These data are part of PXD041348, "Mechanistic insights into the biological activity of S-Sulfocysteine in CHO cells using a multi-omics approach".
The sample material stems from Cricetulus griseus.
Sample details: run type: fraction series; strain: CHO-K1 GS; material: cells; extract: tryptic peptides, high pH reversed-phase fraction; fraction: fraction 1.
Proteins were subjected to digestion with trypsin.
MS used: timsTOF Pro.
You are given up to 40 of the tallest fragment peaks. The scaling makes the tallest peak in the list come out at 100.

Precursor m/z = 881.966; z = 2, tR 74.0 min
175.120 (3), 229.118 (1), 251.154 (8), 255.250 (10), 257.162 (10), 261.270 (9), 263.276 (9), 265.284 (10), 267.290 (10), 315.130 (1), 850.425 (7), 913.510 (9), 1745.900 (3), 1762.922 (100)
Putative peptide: [TMTpro]-ASNSADPQSVVEVR
Confidence in the match: 0.60
Other possibilities: something unlisted (0.40)
Measured neutral mass: 1761.917 Da
Peak assignments:
| m/z | ion |
|---|---|
| 175.120 | y(1) |
| 913.510 | y(8) |
| 850.425 | b(6) |
| 257.162 | y(2)-NH3 |
| 1762.922 | precursor |